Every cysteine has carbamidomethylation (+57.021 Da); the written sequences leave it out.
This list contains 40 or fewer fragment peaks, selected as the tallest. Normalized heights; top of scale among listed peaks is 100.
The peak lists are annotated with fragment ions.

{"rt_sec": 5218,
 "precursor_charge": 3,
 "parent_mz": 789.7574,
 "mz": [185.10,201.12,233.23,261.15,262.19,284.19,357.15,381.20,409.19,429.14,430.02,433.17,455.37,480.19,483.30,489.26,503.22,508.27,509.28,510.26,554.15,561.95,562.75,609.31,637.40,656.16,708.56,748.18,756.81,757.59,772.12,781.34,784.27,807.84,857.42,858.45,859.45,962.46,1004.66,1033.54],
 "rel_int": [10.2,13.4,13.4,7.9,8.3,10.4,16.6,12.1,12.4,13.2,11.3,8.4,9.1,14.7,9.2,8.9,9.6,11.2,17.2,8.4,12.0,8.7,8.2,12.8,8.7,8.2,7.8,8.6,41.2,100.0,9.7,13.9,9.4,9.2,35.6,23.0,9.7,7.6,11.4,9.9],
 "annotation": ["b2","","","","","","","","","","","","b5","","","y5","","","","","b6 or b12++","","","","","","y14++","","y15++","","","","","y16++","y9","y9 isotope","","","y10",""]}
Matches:
1. ALAQAVSLTPPGQEFPTAVVDAGK (90%)
Molecular formula: C106H171N27O34 | Monoisotopic mass: 2366.2482 Da | Precursor error: +0.9 ppm | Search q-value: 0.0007 | Taxon: Mus musculus | Observed mass: 2366.250 Da | Termini: one end was not made by the enzyme

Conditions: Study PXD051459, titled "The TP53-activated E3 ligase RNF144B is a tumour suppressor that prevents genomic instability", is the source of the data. The sample was sourced from Mus musculus. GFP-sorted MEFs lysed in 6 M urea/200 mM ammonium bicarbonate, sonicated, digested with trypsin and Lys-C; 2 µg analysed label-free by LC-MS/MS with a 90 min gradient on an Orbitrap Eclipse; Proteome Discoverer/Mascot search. Sample details: material: oncogene-expressing (E1A, HRas G12V) mouse embryonic fibroblasts; genotype: control shRNA (Renilla); medium: DMEM with 10% FBS. The proteins had been digested by trypsin. Instrument = Orbitrap Eclipse; fragmentation = HCD. Fragments were measured at unit resolution, so match them within 0.5 m/z.